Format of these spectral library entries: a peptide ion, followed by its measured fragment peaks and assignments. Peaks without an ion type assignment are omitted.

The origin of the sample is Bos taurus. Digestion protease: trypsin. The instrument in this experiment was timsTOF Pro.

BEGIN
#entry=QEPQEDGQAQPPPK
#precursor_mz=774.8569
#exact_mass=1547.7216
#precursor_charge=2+
Product m/z  I            ion
338.1329     4            b3-NH3
341.2159     8            y3
355.1540     17           b3
438.2674     100          y4
470.1829     28           internal-PQED
549.2983     4            y5-NH3
566.3226     14           y5
597.7861     10           y11 2+
612.2576     4            b5
637.3544     5            y6
637.7958     19           y12-NH3 2+
727.2852     4            b6
767.2675     5            b7-NH3
822.4332     6            y8
937.4693     21           y9
965.3804     4            b9-H2O
966.3663     4            b9-NH3
1066.5148    19           y10
1093.4385    13           b10-H2O
1111.4558    5            b10
1291.6294    32           y12
1548.7174    49           parent
END
Match confidence: highly likely, 90%

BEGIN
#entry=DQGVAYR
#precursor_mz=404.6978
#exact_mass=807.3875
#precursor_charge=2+
Product m/z  I            ion
321.1589     20           y2-NH3
338.1792     6            y2
382.1659     2            b4-H2O
392.1875     5            y3-NH3
395.6931     3            parent-H2O 2+
409.2151     19           y3
508.2809     4            y4
565.3057     100          y5
676.3368     9            y6-NH3
693.3667     2            y6
END
Match confidence: almost certain, 99%